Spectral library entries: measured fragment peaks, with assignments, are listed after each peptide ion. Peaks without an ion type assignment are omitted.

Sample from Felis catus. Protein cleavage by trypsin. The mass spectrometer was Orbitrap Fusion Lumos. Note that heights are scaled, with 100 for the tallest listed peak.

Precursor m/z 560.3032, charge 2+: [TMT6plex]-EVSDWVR
102.055:6.0 "immonium E"
112.087:5.2 "immonium R-NH3"
158.092:10.6 "y(1)-NH3"
159.091:16.8 "immonium W"
175.118:44.0 "y(1)"
230.170:98.8 "whole tag"
257.160:4.8 "y(2)-NH3"
274.187:8.9 "y(2)"
331.217:11.8 "a(1)"
359.212:19.8 "b(1)"
458.279:7.1 "b(2)"
460.265:57.2 "y(3)"
545.309:4.2 "b(3)"
551.294:4.6 "precursor-H2O^2"
660.338:100.0 "b(4)"
761.396:14.1 "y(6)"
818.418:6.9 "a(5)"
846.418:36.8 "b(5)"
945.482:10.0 "b(6)"
Reliability: confident